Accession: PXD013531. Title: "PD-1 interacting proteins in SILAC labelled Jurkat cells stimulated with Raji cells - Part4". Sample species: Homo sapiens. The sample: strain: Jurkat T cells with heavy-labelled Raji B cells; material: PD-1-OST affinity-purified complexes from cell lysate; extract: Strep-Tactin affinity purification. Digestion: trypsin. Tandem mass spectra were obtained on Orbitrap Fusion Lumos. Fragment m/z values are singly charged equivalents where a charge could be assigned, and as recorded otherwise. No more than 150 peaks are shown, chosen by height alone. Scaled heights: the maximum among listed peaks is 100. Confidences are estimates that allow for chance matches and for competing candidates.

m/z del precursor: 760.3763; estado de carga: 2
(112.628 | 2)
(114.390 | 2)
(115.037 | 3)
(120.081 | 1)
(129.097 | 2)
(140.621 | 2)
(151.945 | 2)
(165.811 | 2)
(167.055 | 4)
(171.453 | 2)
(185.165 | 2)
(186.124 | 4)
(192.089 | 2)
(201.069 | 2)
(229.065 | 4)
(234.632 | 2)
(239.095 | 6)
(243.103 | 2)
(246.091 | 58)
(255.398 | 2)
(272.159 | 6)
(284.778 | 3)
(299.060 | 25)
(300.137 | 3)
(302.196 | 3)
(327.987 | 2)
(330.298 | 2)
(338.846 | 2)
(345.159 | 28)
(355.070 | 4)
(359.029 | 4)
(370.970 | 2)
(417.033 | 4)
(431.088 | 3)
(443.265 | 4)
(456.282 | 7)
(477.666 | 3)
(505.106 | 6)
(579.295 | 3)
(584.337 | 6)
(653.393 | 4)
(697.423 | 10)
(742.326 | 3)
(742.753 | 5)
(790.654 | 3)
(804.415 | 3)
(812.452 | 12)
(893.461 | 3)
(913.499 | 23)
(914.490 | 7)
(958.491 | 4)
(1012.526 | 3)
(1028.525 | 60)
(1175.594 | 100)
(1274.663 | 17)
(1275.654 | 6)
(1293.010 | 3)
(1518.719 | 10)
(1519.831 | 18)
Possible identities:
1) MNVFDTDLQALSR(+10.01), 99%
Mods: a heavy SILAC label on R13; Calculated mass: 1518.7376 Da; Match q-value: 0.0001; Protein: Sarcoplasmic/endoplasmic reticulum calcium ATPase 3 (ATP2A3, Q93084); Residues whose order the peaks leave open: M1-N2, A10-L11, S12-R13
Assignments:
272.159,y2+
456.282,y4+
584.337,y5+
697.423,y6+
812.452,y7+
913.499,y8+
1028.525,y9+
1175.594,y10+
1274.663,y11+
246.091,b2+
345.159,b3+
579.295,y10-H2O++
229.065,b2-NH3+
120.081,F immonium
914.490,y8+ iso1
1275.654,y11+ iso1